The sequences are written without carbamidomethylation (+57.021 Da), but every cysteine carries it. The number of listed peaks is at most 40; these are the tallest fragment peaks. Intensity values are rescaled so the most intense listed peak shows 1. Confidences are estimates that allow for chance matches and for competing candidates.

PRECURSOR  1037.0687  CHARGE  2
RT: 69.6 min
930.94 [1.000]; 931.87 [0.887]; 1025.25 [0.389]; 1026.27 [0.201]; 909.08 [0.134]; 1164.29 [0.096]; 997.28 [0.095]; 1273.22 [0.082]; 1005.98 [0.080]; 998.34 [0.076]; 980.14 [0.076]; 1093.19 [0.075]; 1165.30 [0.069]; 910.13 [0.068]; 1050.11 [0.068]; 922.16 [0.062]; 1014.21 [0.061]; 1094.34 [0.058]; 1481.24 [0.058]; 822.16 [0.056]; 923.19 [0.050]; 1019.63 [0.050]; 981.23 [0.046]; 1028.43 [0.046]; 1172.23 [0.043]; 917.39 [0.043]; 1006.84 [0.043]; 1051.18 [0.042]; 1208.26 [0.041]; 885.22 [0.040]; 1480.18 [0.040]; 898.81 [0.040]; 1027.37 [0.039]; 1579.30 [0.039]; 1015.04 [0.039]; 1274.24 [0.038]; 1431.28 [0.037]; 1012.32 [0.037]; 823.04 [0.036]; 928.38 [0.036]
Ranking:
1. VIPGLLGGSADLASSNM[Oxidation]TLLK | probable
Elemental formula: C90H157N23O30S
Mass error: +2.0 ppm
Explained intensity: 33%
Backbone bonds with an ion: 4 of 20
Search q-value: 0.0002
Order taken from the database: V1-I2, P3-A10, D11-A13, S15-K21
Interpreted peaks: 822.16 = y7, 823.04 = y7 isotope, 909.08 = y8, 910.13 = y8 isotope, 930.94 = y19(2+), 1164.29 = b13, 1165.30 = b13 isotope, 1208.26 = y11

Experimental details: Proteins were cut into peptides with trypsin. Fragmentation method: CID. MS2 resolution: low (0.5 m/z tolerance).